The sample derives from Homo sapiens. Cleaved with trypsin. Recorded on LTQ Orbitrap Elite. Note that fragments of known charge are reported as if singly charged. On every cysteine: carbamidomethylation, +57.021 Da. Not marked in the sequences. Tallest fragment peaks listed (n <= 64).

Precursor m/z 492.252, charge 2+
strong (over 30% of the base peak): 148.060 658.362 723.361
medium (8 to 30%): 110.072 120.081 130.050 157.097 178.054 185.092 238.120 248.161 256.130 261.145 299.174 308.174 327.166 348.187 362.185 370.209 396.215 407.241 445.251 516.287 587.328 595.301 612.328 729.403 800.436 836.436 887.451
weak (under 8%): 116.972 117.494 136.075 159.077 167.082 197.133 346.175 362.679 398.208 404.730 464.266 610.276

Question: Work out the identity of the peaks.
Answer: y1 +E = 148.060; y2 +I = 261.145; b3 +IGH = 308.174; b4 +V = 407.241; b5 +G = 464.266; b6 +M = 595.301; b7 +Q = 723.361; b7(2+) = 362.185; b8 +I = 836.436; y1-H2O = 130.050; internal VG = 157.097; imm(H) = 110.072

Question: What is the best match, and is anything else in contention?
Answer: IGHVGMQIE
Assignment confidence: high, 99%

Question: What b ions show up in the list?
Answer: b3, b4, b5, b6, b7 and b8.